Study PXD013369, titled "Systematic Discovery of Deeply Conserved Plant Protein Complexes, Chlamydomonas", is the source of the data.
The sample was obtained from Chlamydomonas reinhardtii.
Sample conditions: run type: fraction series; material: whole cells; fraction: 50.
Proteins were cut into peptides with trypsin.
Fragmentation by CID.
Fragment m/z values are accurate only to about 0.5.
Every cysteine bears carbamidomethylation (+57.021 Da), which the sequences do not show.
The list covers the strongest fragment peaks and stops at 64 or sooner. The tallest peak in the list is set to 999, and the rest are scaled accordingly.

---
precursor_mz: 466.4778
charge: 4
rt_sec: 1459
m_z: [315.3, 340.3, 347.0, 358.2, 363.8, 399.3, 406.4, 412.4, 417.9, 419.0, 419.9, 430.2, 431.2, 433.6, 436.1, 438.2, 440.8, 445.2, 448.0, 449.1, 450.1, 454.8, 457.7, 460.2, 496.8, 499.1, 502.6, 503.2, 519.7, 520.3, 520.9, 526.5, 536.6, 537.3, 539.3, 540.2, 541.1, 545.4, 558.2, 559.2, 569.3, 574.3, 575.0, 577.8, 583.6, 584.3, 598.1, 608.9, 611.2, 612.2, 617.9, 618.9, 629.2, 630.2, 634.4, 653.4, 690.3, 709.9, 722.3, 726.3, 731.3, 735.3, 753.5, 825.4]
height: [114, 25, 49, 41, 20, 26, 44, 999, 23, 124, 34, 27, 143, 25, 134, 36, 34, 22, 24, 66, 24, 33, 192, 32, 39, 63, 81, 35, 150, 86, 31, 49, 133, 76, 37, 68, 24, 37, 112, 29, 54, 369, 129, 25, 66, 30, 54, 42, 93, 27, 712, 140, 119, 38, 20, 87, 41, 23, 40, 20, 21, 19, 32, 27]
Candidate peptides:
* GGDGASLAPVTGSSAHHWR 99%
PTMs: none
Chemical formula: C79H119N27O26
Theoretical neutral mass: 1861.8820 Da
Intensity explained: 50%
Bond coverage: 6 of 18
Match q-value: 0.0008
Order not fixed by the main ion series: G1-A5, T11-R19
Identified fragments: y11^3 (412.4); y11^2 (617.9); y9^2 (519.7); y12^3 (436.1); b8 (629.2); b8^2 (315.3); b7 (558.2); b8-H2O (611.2); y12^2 (653.4); y14^3 (502.6); b5 (358.2); b8 M+1 (630.2); b7 M+1 (559.2); b8-H2O M+1 (612.2); b10 (825.4); b6 (445.2); b9 (726.3)